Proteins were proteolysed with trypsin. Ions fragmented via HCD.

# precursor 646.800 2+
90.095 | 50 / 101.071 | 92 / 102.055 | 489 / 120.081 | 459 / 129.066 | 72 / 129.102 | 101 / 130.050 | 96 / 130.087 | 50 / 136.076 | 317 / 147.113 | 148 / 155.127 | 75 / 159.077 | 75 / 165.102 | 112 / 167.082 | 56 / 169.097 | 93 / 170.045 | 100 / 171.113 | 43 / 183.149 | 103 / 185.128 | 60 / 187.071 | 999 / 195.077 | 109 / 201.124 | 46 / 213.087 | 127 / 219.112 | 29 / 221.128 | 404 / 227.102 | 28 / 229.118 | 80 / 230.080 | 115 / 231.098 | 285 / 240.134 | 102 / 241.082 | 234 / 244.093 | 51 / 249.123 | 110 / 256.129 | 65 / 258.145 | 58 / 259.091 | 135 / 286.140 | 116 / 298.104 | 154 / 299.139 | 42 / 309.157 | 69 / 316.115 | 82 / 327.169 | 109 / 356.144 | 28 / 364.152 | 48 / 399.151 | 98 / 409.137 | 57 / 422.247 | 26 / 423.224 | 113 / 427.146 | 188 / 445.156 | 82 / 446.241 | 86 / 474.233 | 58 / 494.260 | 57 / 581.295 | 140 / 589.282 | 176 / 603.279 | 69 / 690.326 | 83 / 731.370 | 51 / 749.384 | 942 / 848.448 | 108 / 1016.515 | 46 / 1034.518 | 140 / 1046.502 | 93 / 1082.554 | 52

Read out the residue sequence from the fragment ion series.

The neutral mass is 1291.585 Da for the 2+ precursor at m/z 646.800.

Here is the y series, read from the C-terminus and starting from water plus a proton (19.018):
y1 147.113: +128.095 = K
y3 423.224: +276.111 = a gap that fits E + F (order open)
y4 494.260: +71.036 = A
y5 581.295: +87.035 = S
y7 749.384: +168.089 = a gap that fits A + P (order open)
y8 848.448: +99.064 = V
y? 1034.518: +186.070 = a gap that fits W, or A + D, or E + G (order open)
Between the last y ion and the whole peptide (MH+): 258.07 = tentatively E + E

From the N-terminus, the b series, with one proton (1.007) as its origin:
b2 259.091: +258.084 = tentatively E + E
b3 316.115: +57.024 = G
b4 445.156: +129.041 = E

What the steps support is (258.084 Da)GEV(168.089 Da)SA(276.111 Da)K; they leave the rest open.

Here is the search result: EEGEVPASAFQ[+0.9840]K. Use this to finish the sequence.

258.084: EE, 258.085 by calculation
168.089: PA, 168.090 by calculation
276.111: FQ[+0.9840], 276.111 by calculation
Calculated mass 1291.593 Da; observed 1291.585 Da.

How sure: 90%
Peak assignments: 102.055 a1, 120.081 imm. F, 129.102 y1-H2O, 130.087 y1-NH3, 147.113 y1, 159.077 AS internal, 169.097 PA internal, 187.071 EG internal, 201.124 EV-CO internal, 219.112 AF internal, 229.118 EV internal, 231.098 a2, 241.082 b2-H2O, 256.129 PAS internal, 258.145 y2-H2O, 259.091 b2, 286.140 GEV internal, 298.104 b3-H2O, 316.115 b3, 327.169 PASA internal, 423.224 y3, 427.146 b4-H2O, 445.156 b4, 474.233 PASAF internal, 494.260 y4, 581.295 y5, 603.279 PASAFQ[+0.9840] internal, 731.370 y7-H2O, 749.384 y7, 848.448 y8, 1016.515 y10-H2O, 1034.518 y10